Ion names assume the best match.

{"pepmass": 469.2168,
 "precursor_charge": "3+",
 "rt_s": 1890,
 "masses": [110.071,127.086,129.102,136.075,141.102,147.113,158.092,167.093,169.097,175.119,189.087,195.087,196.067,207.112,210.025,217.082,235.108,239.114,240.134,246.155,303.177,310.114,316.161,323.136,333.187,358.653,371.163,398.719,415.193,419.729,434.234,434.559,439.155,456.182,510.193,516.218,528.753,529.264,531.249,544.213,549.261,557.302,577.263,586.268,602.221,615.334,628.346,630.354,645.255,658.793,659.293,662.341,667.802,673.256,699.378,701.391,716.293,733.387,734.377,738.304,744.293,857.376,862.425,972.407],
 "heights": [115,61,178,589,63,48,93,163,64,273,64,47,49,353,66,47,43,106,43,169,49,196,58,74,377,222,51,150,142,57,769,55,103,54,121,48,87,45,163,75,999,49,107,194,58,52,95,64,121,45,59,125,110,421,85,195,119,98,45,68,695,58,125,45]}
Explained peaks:
ion	m/z
y5	549.26
y4	434.23
b6	744.29
immonium Y	136.08
b5	673.26
y3	333.19
a2	207.11
y1	175.12
DH(+57.02) internal	310.11
y10^2	586.27
y2	246.16
y5-H2O	531.25
y6	662.34
y8	862.43
DH(+57.02)EA internal	510.19
a6	716.29
immonium H	110.07
y11^2	667.80
y10-H2O^2	577.26
DH(+57.02)E internal	439.16
y7	733.39
y1-NH3	158.09
y9^2	528.75
b4	544.21
TS internal	189.09
y11-NH3^2	659.29
b7	857.38
YDH(+57.02)E internal	602.22
y3-NH3	316.16
a4	516.22
DT internal	217.08
b8	972.41
y11-H2O^2	658.79
b2	235.11
Best candidate: AYDH(+57.02)EAIDTSAR (80%); or AYD(+57.02)HEAIDTSAR (5%)
Too few site-determining ions to place the modification firmly.
From protein: Small ribosomal subunit protein uS10 (rpsJ, A0A9R0NR92); Position in protein: 12-23; Observed mass: 1404.629 Da

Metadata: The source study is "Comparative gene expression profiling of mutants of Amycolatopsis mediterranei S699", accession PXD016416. The sample analysed here came from Amycolatopsis mediterranei S699. The proteins underwent trypsin digestion. Note that the instrument was Q Exactive.